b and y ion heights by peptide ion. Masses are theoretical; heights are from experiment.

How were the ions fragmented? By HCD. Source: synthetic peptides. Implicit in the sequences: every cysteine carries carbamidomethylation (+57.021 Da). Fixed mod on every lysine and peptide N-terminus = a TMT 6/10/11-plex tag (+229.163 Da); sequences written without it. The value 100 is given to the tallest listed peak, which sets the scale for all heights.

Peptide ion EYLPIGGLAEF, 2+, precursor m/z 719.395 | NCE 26
959.540 100 b7
635.360 41 b3
1072.624 33 b8
845.497 32 b5
1143.661 27 b9
902.518 12 b6
803.430 6 y8
166.086 5 y1
295.129 5 y2
522.276 5 b2
366.166 4 y3
732.413 3 b4
1272.704 3 b10
593.293 2 y6
359.213 1 b1

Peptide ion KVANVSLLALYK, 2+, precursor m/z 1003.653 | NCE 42
587.428 100 b1
529.342 62 b6++
871.577 60 b4
376.276 56 y1
539.339 52 y2
585.884 42 b7++
1057.677 31 b6
686.497 30 b2
970.645 29 b5
652.423 25 y3
757.534 24 b3
723.460 23 y4
1170.761 20 b7
642.426 17 b8++
1283.845 15 b8
1354.882 13 b9
836.544 12 y5
1036.660 9 y7
677.945 5 b9++
949.628 4 y6
1467.966 3 b10

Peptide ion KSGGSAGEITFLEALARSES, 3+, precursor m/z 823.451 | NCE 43
566.822 100 b8++
502.300 40 b7++
733.384 24 y7
623.364 23 b9++
975.511 19 y9
862.427 18 y8
473.790 17 b6++
673.888 16 b10++
438.271 15 b5++
1132.636 15 b8
1122.579 10 y10
1223.627 9 y11
549.263 8 y5
587.428 8 b1
662.347 8 y6
1003.594 7 b7
394.755 6 b4++
747.422 6 b11++
478.226 4 y4
875.535 4 b5
946.572 4 b6
294.218 3 b1++
366.244 3 b3++
1245.720 3 b9
1336.711 3 y12
337.734 2 b2++
367.196 2 y7++
788.503 2 b4

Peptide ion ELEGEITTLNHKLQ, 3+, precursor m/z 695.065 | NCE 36
787.404 100 b5
617.418 41 y3
900.488 32 b6
868.520 29 y5
754.477 28 y4
601.339 22 b3
377.742 20 y4++
658.361 19 b4
1001.535 13 b7
359.213 12 b1
434.764 12 y5++
733.888 10 b11++
472.297 9 b2
1102.583 9 b8
981.604 8 y6
541.830 7 y7++
592.353 7 y8++
1329.710 7 b10
1082.652 6 y7
260.160 5 y2
1183.700 5 y8
147.076 4 y1
491.306 4 y6++
648.896 3 y9++
1215.667 3 b9
806.449 2 y12++

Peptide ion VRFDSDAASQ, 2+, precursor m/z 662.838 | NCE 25
475.251 100 b6++
589.804 62 b9++
234.108 52 y2
147.076 41 y1
546.288 38 b8++
1091.568 33 b8
1178.600 23 b9
747.435 18 b4
510.769 16 b7++
949.494 10 b6
578.242 9 y6
1020.531 7 b7
376.183 6 y4
305.146 5 y3

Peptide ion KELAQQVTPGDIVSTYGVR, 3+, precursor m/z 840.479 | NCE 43
514.829 100 b5++
578.858 84 b6++
358.739 71 b2++
450.800 53 b4++
415.281 50 b3++
1163.605 40 y11
175.119 37 y1
894.504 35 y8
716.471 25 b2
682.352 20 y6
900.592 20 b4
1028.651 19 b5
781.420 18 y7
829.555 17 b3
587.428 15 b1
1066.553 12 y10
494.272 10 y4
1156.709 10 b6
331.209 9 y3
628.392 9 b7++
595.320 8 y5
294.218 6 b1++
1009.531 6 y9
1264.653 6 y12
678.916 5 b8++
274.187 3 y2
1363.722 3 y13
813.467 1 b11++
1255.777 1 b7

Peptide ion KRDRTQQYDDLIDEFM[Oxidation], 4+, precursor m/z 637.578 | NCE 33
702.716 100 b13+++
166.053 81 y1
588.985 69 b10+++
745.731 38 b14+++
626.679 32 b11+++
313.122 31 y2
550.642 24 b9+++
664.374 16 b12+++
882.973 12 b10++
1053.571 10 b13++
939.515 9 b11++
429.782 5 b3++
794.753 5 b15+++
825.460 5 b9++
1118.092 4 b14++
996.057 2 b12++
372.268 1 b2++
507.832 1 b4++
587.428 1 b1

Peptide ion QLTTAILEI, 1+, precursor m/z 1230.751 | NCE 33
744.445 100 b5
857.529 81 b6
673.408 42 b4
358.229 38 b1
970.613 38 b7
572.361 33 b3
471.313 32 b2
1099.656 31 b8

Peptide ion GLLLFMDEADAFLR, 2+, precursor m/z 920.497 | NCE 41
506.309 100 y4
400.276 83 b2
513.360 77 b3
175.119 67 y1
626.444 62 b4
287.192 57 b1
773.512 35 b5
821.415 33 y7
1019.580 18 b7
692.373 15 y6
288.203 10 y2
1214.551 10 y10
904.553 9 b6
1067.483 7 y9
1334.686 7 b10
435.271 6 y3
936.442 6 y8
1327.635 6 y11
621.336 5 y5
1148.622 5 b8
1219.659 2 b9
1405.724 2 b11

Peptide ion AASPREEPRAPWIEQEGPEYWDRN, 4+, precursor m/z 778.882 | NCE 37
289.162 100 y2
485.761 93 b7++
607.327 62 b14+++
693.027 48 b16+++
787.399 42 b19+++
753.331 41 y5
408.561 37 b9+++
712.034 36 b17+++
650.013 34 b15+++
1036.448 33 y8
590.268 28 y4
459.276 27 b3
356.719 25 b5++
526.618 21 b12+++
404.189 20 y3
979.427 19 y7
490.217 17 y7++
421.240 16 b6++
564.312 16 b13+++
942.122 15 b22+++
372.244 12 b2
1072.003 12 y17++
301.207 11 b1
910.486 11 b14++
612.338 8 b9++
841.754 8 b20+++
882.374 8 y6
1165.491 8 y9
432.240 7 b10+++
744.385 7 b18+++
789.423 6 b12++
1039.037 6 b16++
133.061 5 y1
534.288 5 b8++
1067.568 5 b8
1293.549 5 y10
845.965 4 b13++
970.516 4 b7
464.591 3 b11+++
518.728 3 y8++
696.383 3 b11++
974.516 3 b15++
1180.595 3 b19++
647.857 2 b10++
903.780 2 b21+++
1422.592 2 y11
885.418 1 y21+++

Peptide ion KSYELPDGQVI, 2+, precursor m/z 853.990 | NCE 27
788.443 100 b10++
738.909 95 b9++
646.369 62 b7++
1079.650 19 b5
628.330 18 y6
540.329 13 b5++
674.879 7 b8++
966.566 7 b4
231.170 4 y2
741.414 4 y7
587.428 3 b1
588.855 3 b6++
837.523 2 b3
1291.730 2 b7
1348.751 2 b8
1476.810 2 b9

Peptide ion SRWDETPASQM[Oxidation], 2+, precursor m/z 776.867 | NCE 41
774.410 100 b4
166.053 58 y1
903.452 56 b5
586.799 55 b8++
452.230 40 b5++
502.754 35 b6++
1004.500 33 b6
630.315 29 b9++
551.280 25 b7++
473.303 21 b2
1172.590 19 b8
1259.622 14 b9
1101.553 11 b7
549.234 10 y5
694.344 10 b10++
317.202 9 b1
659.383 9 b3
294.112 8 y2
381.144 6 y3